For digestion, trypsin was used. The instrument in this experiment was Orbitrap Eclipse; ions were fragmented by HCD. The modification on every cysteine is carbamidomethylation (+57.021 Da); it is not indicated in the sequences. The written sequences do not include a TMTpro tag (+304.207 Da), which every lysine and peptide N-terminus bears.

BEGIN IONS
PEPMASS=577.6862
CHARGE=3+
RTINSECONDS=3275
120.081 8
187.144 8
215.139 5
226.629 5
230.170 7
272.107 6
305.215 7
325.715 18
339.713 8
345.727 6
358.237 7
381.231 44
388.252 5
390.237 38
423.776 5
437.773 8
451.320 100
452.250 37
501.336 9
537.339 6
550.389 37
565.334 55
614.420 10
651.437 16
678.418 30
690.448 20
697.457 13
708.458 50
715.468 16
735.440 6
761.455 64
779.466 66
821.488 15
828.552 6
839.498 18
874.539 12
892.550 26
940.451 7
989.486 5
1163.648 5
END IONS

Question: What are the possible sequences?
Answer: M[Oxidation]LITIMGTVK - very likely, 90%

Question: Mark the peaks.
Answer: 187.144 (internal IT-CO) | 215.139 (internal IT) | 305.215 (whole tag) | 345.727 (y4-H2O++) | 451.320 (y1) | 452.250 (b1) | 501.336 (b2-CH4SO) | 537.339 (a2) | 550.389 (y2) | 565.334 (b2) | 614.420 (b3-CH4SO) | 651.437 (y3) | 678.418 (b3) | 690.448 (y4-H2O) | 708.458 (y4) | 715.468 (b4-CH4SO) | 761.455 (b4-H2O) | 779.466 (b4) | 821.488 (y5-H2O) | 828.552 (b5-CH4SO) | 839.498 (y5) | 874.539 (b5-H2O) | 892.550 (b5) | 1163.648 (b8-H2O)

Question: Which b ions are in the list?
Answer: b1, b2, b3, b4 and b5.

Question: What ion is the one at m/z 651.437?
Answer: That peak, m/z 651.437, is y3: the last 3 residues (TVK), charge 1+.

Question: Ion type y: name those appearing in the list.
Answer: y1, y2, y3, y4 and y5.

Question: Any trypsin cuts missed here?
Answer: Zero.